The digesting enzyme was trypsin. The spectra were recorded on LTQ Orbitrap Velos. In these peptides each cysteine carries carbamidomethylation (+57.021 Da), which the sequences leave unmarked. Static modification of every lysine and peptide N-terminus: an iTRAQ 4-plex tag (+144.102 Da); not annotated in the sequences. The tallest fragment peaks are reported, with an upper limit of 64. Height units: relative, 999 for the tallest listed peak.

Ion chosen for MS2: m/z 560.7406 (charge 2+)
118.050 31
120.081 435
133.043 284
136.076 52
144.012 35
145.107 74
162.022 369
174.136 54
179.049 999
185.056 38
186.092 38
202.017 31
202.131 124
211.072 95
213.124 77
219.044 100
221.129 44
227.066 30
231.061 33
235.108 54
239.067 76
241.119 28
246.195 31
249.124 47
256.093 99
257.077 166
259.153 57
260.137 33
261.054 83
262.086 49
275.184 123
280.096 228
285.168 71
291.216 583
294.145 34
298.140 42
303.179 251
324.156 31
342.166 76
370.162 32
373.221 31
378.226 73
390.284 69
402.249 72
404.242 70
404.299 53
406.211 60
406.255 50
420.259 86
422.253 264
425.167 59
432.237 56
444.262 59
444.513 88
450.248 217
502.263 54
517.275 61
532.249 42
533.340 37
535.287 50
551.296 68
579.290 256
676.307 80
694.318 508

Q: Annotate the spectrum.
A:
ion	m/z
y1+ +C	179.05
y2+ +T	280.10
b1+ +G	202.13
b2+ +T	303.18
b3+ +F	450.25
b4+ +E	579.29
b5+ +D	694.32
y2-H2O+	262.09
b2-H2O+	285.17
b3-H2O+	432.24
b5-H2O+	676.31
a1+	174.14
a2+	275.18
a3+	422.25
a4+	551.30
internal TF-CO	221.13
internal TF	249.12
immonium F	120.08
immonium C(cam)	133.04

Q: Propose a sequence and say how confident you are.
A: GTFEDFTC, probability 0.99

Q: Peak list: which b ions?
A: b1, b2, b3, b4 and b5.

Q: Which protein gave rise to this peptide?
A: Acid-sensing ion channel 1 (ASIC1, P78348), residues 521 to 528.

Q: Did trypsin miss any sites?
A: None.